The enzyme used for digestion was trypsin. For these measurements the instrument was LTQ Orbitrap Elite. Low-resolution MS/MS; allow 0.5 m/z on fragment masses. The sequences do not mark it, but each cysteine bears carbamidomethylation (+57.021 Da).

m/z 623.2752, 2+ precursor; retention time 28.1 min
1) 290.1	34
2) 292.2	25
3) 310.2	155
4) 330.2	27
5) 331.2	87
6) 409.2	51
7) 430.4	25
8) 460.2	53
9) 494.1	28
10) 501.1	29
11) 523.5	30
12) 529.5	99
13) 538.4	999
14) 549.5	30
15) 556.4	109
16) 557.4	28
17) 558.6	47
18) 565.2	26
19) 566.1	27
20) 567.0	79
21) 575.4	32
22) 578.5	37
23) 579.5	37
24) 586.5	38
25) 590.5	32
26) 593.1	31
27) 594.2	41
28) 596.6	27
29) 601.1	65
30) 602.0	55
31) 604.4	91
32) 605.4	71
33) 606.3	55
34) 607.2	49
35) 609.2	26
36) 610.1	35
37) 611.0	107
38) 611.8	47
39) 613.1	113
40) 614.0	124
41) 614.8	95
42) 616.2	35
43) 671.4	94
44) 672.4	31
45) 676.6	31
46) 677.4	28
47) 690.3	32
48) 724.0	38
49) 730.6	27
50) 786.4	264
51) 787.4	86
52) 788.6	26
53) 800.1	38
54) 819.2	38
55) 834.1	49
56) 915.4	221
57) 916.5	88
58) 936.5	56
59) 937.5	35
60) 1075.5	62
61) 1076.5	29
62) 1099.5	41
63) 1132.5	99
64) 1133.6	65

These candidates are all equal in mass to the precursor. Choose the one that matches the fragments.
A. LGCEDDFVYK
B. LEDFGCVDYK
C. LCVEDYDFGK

A, which is LGCEDDFVYK. b and y ions with a match: 16 for A, 5 for B and 3 for C.

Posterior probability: 0.99
Matched peaks:
* 310.2 = y2
* 409.2 = y3
* 556.4 = y4
* 671.4 = y5
* 786.4 = y6
* 915.4 = y7
* 1075.5 = y8
* 1132.5 = y9
* 331.2 = b3
* 460.2 = b4
* 575.4 = b5
* 690.3 = b6
* 936.5 = b8
* 1099.5 = b9
* 292.2 = y2-H2O
* 529.5 = y8-H2O 2+
* 538.4 = y8 2+ or y4-H2O
* 787.4 = y6 13C
* 916.5 = y7 13C
* 937.5 = b8 13C
* 1076.5 = y8 13C
* 1133.6 = y9 13C